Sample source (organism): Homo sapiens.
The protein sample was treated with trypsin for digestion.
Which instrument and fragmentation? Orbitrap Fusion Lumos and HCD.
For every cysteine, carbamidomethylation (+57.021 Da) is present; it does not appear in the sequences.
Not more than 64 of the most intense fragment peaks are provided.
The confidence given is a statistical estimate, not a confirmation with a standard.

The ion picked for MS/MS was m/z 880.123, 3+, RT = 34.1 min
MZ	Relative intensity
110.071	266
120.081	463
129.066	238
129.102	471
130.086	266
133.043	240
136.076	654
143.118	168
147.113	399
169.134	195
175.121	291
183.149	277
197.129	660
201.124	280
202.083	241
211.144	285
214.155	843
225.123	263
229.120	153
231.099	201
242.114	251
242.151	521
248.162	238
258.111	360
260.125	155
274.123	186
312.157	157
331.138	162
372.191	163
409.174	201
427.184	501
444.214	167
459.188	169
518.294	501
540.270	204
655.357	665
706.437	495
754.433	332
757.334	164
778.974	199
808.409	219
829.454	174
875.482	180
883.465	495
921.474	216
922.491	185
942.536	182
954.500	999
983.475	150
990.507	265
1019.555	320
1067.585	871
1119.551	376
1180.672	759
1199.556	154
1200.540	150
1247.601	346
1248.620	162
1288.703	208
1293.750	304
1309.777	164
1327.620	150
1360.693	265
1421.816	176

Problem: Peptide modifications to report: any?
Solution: The answer is no.

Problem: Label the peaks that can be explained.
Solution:
| m/z | ion |
|---|---|
| 147.113 | y1 |
| 518.294 | y5 |
| 655.357 | y6 |
| 754.433 | y7 |
| 883.465 | y8 |
| 954.500 | y9 |
| 1067.585 | y10 |
| 1180.672 | y11 |
| 1293.750 | y12 |
| 1421.816 | y13 |
| 242.151 | b2 |
| 444.214 | b4 |
| 129.102 | y1-H2O |
| 130.086 | y1-NH3 |
| 225.123 | b2-NH3 |
| 312.157 | b3-NH3 |
| 427.184 | b4-NH3 |
| 540.270 | b5-NH3 |
| 983.475 | b9-H2O |
| 1199.556 | b11-H2O |
| 1200.540 | b11-NH3 |
| 214.155 | a2 |
| 201.124 | internal-LS |
| 202.083 | internal-NS |
| 229.120 | internal-DL |
| 258.111 | internal-EQ |
| 274.123 | internal-LC |
| 372.191 | internal-GLNS |
| 459.188 | internal-NSEQ |
| 110.071 | H immonium |
| 133.043 | C(cam) immonium |

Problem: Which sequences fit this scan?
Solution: QLSDLCGLNSEQILLAEVHGSNIK [99%]

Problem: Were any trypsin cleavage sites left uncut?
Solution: No site was missed.